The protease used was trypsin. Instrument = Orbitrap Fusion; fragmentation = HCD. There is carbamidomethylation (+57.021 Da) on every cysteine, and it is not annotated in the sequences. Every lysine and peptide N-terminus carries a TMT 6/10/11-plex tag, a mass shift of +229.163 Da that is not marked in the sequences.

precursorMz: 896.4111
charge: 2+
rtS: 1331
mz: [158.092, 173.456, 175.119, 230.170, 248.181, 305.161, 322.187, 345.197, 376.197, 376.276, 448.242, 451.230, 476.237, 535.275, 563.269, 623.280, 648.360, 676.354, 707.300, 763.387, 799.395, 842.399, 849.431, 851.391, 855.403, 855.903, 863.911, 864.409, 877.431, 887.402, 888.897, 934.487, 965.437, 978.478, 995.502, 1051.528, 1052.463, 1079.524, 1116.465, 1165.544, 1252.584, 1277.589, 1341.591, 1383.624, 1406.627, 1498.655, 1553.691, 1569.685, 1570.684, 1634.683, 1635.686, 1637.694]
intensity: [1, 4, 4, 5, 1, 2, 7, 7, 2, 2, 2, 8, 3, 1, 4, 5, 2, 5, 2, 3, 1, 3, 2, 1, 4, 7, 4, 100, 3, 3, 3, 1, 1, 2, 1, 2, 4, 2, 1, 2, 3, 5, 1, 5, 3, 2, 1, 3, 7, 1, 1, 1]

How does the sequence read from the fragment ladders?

Precursor record: m/z 896.4111 | charge 2+ | neutral mass 1790.808 Da.

y-ion ladder, read starting at the C-terminus, from H2O plus a proton (19.018):
y1 175.119: +156.101 = R
y2 322.187: +147.068 = F
y3 451.230: +129.043 = E
y? 1116.465: +665.235 = residues not identified by this step
MH+ exceeds the last y ion by 675.35, corresponding to residues not identified by this step

b series read N-terminus first; origin at a proton (1.007):
b1 345.197: +344.190 = D with the terminal +229.16
b2 476.237: +131.040 = M
b3 563.269: +87.032 = S
b4 676.354: +113.085 = L/I
b5 763.387: +87.033 = S
b6 877.431: +114.044 = N
b7 978.478: +101.047 = T
b8 1079.524: +101.046 = T
b10 1341.591: +262.067 = a gap that may be D + M(+15.99), or M + M (this step gives no order)
Last b ion to MH+ minus water: 432.21 = residues not identified by this step

Putting the steps together: DMSLSNTT[gap 262.067]EFR. This is not a full sequence. Any L could be I.

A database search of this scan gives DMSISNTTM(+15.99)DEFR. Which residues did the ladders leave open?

M(+15.99)D weighs 262.062, for the gap of 262.067.
Peptide mass: 1790.802 Da (calculated).

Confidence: confident
Peaks accounted for:
864.409	precursor-CH4SO²⁺
451.230	y3
322.187	y2
345.197	b1
1277.589	b10-CH4SO
1383.624	y12-CH4SO
676.354	b4
230.170	tag ion
1052.463	y9-CH4SO
563.269	b3
175.119	y1
476.237	b2
763.387	b5
877.431	b6
1252.584	y11-CH4SO
1406.627	b11-CH4SO
887.402	precursor-H2O²⁺
978.478	b7
648.360	a4
1079.524	b8
849.431	a6
1051.528	a8
1165.544	y10-CH4SO
305.161	y2-NH3
448.242	a2
1116.465	y9
965.437	y8-CH4SO
1553.691	b12-CH4SO
535.275	a3
1341.591	b10
158.092	y1-NH3
851.391	y7-CH4SO